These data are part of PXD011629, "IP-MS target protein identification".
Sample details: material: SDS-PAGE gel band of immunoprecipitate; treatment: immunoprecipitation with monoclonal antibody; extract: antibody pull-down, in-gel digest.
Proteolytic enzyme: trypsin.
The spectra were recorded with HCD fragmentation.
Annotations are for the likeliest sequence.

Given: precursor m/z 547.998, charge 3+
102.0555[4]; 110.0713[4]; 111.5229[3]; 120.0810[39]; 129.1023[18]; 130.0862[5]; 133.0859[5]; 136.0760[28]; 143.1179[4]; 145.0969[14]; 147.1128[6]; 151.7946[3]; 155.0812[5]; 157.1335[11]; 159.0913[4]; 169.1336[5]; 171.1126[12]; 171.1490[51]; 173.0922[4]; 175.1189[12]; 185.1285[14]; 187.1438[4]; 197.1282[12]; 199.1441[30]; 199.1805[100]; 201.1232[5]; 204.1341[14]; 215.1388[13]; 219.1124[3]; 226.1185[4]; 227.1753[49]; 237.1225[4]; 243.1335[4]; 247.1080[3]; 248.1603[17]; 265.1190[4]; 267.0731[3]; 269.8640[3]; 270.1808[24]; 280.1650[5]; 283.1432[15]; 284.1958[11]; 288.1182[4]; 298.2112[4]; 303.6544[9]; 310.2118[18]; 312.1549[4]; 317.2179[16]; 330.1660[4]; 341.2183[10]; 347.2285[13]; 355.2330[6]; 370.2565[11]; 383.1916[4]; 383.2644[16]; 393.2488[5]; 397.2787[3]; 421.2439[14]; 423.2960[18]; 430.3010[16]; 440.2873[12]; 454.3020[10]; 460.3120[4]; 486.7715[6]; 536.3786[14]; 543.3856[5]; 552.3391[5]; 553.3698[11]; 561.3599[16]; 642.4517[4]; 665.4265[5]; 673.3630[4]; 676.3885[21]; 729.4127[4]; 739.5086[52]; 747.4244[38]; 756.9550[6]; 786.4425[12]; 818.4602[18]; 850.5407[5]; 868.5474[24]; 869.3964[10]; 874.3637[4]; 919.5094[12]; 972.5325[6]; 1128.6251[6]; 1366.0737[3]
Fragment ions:
m/z 147.1128: y(1)
m/z 248.1603: y(2)
m/z 347.2285: y(3)
m/z 460.3120: y(4)
m/z 561.3599: y(5)
m/z 676.3885: y(6)
m/z 747.4244: y(7)
m/z 818.4602: y(8)
m/z 919.5094: y(9)
m/z 199.1441: b(2)
m/z 270.1808: b(3)
m/z 383.2644: b(4)
m/z 553.3698: b(6)
m/z 129.1023: y(1)-H2O
m/z 130.0862: y(1)-NH3
m/z 729.4127: y(7)-H2O
m/z 972.5325: y(10)-H2O
m/z 486.7715: y(10)-H2O(2+)
m/z 1128.6251: y(12)-H2O
m/z 171.1490: a(2)
m/z 284.1958: int VAL
m/z 288.1182: int ADT
m/z 298.2112: int ALI
m/z 312.1549: int DTL-H2O
m/z 330.1660: int DTL
m/z 341.2183: int IGVA
m/z 355.2330: int ALIG
m/z 397.2787: int VALI
Hits: {"VVALIGVATAADTLVTK": "99%"}
Modified residues: none
Chemical formula: C74H132N18O23
Theoretical neutral mass: 1640.9713 Da
Intensity explained: 34%
Protein match: Palmitoyl-protein thioesterase ABHD10, mitochondrial (ABHD10, Q9NUJ1)
Residues: 169-185
Likely interfering peptide: LLEPVLLLGK [z=2] - y(2) 204.1341, b(2) 227.1753, y(3) 317.2179, y(4) 430.3010, y(5) 543.3856, b(5) 552.3391, y(6) 642.4517, b(6) 665.4265, y(7) 739.5086, y(8) 868.5474